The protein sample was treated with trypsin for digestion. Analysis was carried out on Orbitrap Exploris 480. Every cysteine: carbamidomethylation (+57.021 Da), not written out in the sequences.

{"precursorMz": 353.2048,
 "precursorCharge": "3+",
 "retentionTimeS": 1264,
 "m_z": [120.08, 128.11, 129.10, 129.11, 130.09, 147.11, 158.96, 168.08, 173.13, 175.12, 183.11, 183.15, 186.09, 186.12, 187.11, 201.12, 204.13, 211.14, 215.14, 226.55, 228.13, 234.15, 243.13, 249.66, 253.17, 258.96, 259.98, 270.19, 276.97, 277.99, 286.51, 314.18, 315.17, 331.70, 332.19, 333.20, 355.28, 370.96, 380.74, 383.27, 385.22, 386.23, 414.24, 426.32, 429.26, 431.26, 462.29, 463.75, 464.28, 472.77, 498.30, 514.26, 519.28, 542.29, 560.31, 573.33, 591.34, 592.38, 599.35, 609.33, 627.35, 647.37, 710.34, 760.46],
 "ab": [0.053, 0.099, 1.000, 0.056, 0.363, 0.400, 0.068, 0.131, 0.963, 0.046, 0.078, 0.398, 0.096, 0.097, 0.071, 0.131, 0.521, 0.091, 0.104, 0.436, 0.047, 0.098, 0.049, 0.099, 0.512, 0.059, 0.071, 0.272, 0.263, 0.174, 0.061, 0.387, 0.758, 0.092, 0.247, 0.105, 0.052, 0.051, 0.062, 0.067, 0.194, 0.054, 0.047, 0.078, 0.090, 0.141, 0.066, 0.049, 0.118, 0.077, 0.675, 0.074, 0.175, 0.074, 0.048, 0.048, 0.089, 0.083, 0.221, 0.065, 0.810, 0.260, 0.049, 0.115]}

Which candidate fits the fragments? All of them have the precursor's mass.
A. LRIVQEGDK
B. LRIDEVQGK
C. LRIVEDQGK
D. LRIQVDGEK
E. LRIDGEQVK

Option B, LRIDEVQGK.

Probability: 0.99
Peaks accounted for: y1-H2O (129.10); imm(R) (129.11); y1-NH3 (130.09); y1 (147.11); internal QG (186.09); y2-H2O (186.12); y2-NH3 (187.11); y2 (204.13); internal VQ (228.13); b4^2 (249.66); b2-NH3 (253.17); b2 (270.19); b5^2 (314.18); y3-NH3 (315.17); y3 (332.19); a3 (355.28); b3 (383.27); internal RID (385.22); y4-NH3 (414.24); y4 (431.26); y8-H2O^2 (463.75); b4 (498.30); internal RIDE (514.26); y5-H2O (542.29); y5 (560.31); a5 (599.35); b5-H2O (609.33); b5 (627.35)